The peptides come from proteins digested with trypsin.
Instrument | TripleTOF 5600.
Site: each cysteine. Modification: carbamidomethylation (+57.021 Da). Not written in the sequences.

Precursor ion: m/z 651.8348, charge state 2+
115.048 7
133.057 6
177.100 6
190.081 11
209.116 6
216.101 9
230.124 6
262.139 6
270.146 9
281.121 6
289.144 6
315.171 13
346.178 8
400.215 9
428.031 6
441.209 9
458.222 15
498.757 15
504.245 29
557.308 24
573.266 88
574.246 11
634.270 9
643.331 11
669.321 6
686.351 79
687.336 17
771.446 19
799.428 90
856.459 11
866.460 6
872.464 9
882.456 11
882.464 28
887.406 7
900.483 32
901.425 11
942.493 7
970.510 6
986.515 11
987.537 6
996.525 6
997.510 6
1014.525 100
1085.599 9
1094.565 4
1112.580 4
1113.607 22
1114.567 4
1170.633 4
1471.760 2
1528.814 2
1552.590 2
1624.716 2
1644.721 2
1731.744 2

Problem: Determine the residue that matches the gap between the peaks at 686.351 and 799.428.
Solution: That is a gap of 113.077, so it matches leucine or isoleucine (L/I) (residue mass 113.084).

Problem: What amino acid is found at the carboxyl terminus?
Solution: Glycine, symbol G.

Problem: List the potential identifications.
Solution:
1. RSVDDLITNVGGG [very high]

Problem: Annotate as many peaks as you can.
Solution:
190.081,y3 +GGG
504.245,y6 +TNV
573.266,b5
686.351,b6 +L
799.428,b7 +I
400.215,b7++
900.483,b8 +T
1014.525,b9 +N
1113.607,b10 +V
557.308,b10++
1170.633,b11 +G
441.209,b4-NH3
669.321,b6-NH3
882.464,b8-H2O
996.525,b9-H2O
997.510,b9-NH3
498.757,b9-H2O++
771.446,a7
1085.599,a10
643.331,parent-NH3++
216.101,internal TN
315.171,internal TNV

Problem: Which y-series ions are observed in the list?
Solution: y3 and y6.

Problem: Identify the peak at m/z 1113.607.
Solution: What appears at m/z 1113.607 is b10, namely the first 10 residues (RSVDDLITNV), charge 1+.

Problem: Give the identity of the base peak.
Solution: That peak, m/z 1014.525, is b9: the first 9 residues (RSVDDLITN), charge 1+.

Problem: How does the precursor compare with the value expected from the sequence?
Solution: Calculation gives m/z 651.8360, hence an error of -1.9 ppm.